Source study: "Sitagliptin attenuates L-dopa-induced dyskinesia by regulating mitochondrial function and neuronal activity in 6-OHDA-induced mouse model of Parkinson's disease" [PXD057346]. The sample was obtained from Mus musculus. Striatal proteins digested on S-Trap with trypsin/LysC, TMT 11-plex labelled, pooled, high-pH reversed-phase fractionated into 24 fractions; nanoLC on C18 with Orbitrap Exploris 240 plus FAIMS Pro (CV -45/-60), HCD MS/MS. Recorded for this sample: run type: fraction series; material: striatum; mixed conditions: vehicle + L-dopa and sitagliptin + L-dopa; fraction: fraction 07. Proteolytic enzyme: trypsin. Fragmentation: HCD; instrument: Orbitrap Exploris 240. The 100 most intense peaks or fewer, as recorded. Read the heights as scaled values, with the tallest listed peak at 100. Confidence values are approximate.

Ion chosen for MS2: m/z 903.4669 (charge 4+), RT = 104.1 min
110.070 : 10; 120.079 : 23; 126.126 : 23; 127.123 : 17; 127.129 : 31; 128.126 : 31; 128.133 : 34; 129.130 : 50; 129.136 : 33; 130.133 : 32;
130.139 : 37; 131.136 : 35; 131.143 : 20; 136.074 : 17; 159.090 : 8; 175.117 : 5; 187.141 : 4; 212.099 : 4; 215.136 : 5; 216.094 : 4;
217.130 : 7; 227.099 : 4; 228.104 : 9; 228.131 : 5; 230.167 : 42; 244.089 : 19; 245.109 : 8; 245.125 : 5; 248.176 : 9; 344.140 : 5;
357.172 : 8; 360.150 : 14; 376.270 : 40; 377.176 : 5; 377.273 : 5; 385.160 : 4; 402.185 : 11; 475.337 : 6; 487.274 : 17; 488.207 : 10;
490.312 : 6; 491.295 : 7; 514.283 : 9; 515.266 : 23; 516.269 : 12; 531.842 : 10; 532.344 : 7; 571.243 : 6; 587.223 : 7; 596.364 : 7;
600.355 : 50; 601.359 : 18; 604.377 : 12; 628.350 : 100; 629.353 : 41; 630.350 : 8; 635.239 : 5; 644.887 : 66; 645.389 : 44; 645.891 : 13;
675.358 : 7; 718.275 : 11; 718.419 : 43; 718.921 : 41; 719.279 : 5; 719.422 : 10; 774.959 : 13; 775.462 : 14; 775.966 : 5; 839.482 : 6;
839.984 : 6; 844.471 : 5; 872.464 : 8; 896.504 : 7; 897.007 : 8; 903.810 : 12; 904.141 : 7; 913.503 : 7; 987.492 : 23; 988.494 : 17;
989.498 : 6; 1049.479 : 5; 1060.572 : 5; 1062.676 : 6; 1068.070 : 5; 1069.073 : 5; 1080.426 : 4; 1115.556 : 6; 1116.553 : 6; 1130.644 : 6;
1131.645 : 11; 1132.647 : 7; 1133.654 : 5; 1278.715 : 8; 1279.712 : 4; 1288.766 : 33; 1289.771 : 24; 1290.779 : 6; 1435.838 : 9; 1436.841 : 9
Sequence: MRNIIPFDQM[Oxidation]TIDDLNEIFPETK[TMT6plex]LDK[TMT6plex]
Est. probability: 99%
Other possibilities: none close
Mods: oxidation on M10, a TMT 6/10/11-plex tag on K23 and a TMT 6/10/11-plex tag on K26; Chemical formula: C155[13C]8H262N36[15N]2O49S2; Bond coverage: 17 of 25; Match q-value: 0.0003; Protein: ATP synthase peripheral stalk subunit d, mitochondrial (Atp5pd, Q9DCX2); Residues: 122-147; Measured neutral mass: 3609.838 Da
Matched peaks: 376.270 is y1, 491.295 is y2, 604.377 is y3, 1062.676 is y5, 531.842 is y5++, 596.364 is y6++, 1288.766 is y7, 644.887 is y7++, 1435.838 is y8, 718.419 is y8++, 774.959 is y9++, 839.482 is y10++, 896.504 is y11++, 1068.070 is y14++, 402.185 is b3, 515.266 is b4, 628.350 is b5, 872.464 is b7, 987.492 is b8, 1115.556 is b9, 385.160 is b3-NH3, 487.274 is a4, 600.355 is a5, 844.471 is a7, 187.141 is TI-CO internal, 215.136 is TI internal, 216.094 is DQ-CO internal, 217.130 is PF-CO internal, 227.099 is PE internal, 228.131 is NI internal, 244.089 is DQ internal, 245.125 is PF internal, 344.140 is IDD internal, 357.172 is LNE internal, 360.150 is PFD internal, 488.207 is PFDQ internal, 635.239 is PFDQM[Oxidation] internal, 913.503 is PETK[TMT6plex]LD internal, 120.079 is imm(F), 230.167 is intact tag, 126.126 is tag reporter, 127.123 is tag reporter, 127.129 is tag reporter, 128.126 is tag reporter, 128.133 is tag reporter, 129.130 is tag reporter, 129.136 is tag reporter, 130.133 is tag reporter, 130.139 is tag reporter, 131.136 is tag reporter, 131.143 is tag reporter, 377.273 is y1 iso1, 516.269 is b4 iso1, 532.344 is y5++ iso1, 601.359 is a5 iso1, 629.353 is b5 iso1, 645.389 is y7++ iso1, 645.891 is y7++ iso2, 718.921 is y8++ iso1, 719.422 is y8++ iso2, 775.462 is y9++ iso1, 775.966 is y9++ iso2, 839.984 is y10++ iso1, 897.007 is y11++ iso1, 988.494 is b8 iso1, 989.498 is b8 iso2, 1116.553 is b9 iso1, 1289.771 is y7 iso1, 1290.779 is y7 iso2, 1436.841 is y8 iso1